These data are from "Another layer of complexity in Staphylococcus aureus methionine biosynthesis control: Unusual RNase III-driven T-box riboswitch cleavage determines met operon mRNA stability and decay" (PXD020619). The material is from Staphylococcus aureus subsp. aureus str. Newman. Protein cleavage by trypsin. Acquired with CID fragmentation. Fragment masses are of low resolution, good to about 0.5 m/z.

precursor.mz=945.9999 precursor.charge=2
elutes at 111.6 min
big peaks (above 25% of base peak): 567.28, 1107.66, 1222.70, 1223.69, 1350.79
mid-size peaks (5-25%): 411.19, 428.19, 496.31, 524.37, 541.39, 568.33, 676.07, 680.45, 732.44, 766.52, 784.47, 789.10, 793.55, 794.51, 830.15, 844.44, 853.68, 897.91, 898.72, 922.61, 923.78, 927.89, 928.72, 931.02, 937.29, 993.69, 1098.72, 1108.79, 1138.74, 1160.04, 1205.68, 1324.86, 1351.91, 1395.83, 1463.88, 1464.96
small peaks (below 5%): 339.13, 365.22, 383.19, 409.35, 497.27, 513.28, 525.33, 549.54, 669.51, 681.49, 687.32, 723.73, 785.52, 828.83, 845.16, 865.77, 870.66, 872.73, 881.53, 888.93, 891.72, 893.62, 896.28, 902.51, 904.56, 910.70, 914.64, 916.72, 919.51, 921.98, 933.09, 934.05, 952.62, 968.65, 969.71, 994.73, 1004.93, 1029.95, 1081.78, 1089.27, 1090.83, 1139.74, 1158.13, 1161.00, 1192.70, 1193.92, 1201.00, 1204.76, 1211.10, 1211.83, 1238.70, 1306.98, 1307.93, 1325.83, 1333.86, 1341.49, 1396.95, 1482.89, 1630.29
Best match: ANELLKDNAELIASFSR
Posterior probability: 99%
Lower-ranked matches: n/a
Molecular formula: C82H135N23O28 | Theoretical neutral mass: 1889.9847 Da | Mass error: +0.3 ppm | Cleavages seen: 13 of 16 | From protein: Fructose-bisphosphate aldolase class 1 (fda, A6QK93) | Residues: 246-262
Labelled peaks: 409.35 (y3+) | 496.31 (y4+) | 567.28 (y5+) | 680.45 (y6+) | 793.55 (y7+) | 922.61 (y8+) | 993.69 (y9+) | 1107.66 (y10+) | 1222.70 (y11+) | 1350.79 (y12+) | 676.07 (y12++) | 1463.88 (y13+) | 732.44 (y13++) | 789.10 (y14++) | 853.68 (y15++) | 428.19 (b4+) | 541.39 (b5+) | 669.51 (b6+) | 784.47 (b7+) | 898.72 (b8+) | 969.71 (b9+) | 1098.72 (b10+) | 1211.83 (b11+) | 1324.86 (b12+) | 1395.83 (b13+) | 1482.89 (b14+) | 904.56 (y8-H2O+) | 1204.76 (y11-H2O+) | 1205.68 (y11-NH3+) | 411.19 (b4-NH3+) | 524.37 (b5-NH3+) | 766.52 (b7-H2O+) | 881.53 (b8-NH3+) | 952.62 (b9-NH3+) | 497.27 (y4+ iso1) | 568.33 (y5+ iso1) | 681.49 (y6+ iso1) | 785.52 (b7+ iso1) | 794.51 (y7+ iso1) | 923.78 (y8+ iso1) | 994.73 (y9+ iso1) | 1108.79 (y10+ iso1) | 1223.69 (y11+ iso1) | 1325.83 (b12+ iso1) | 1351.91 (y12+ iso1) | 1396.95 (b13+ iso1)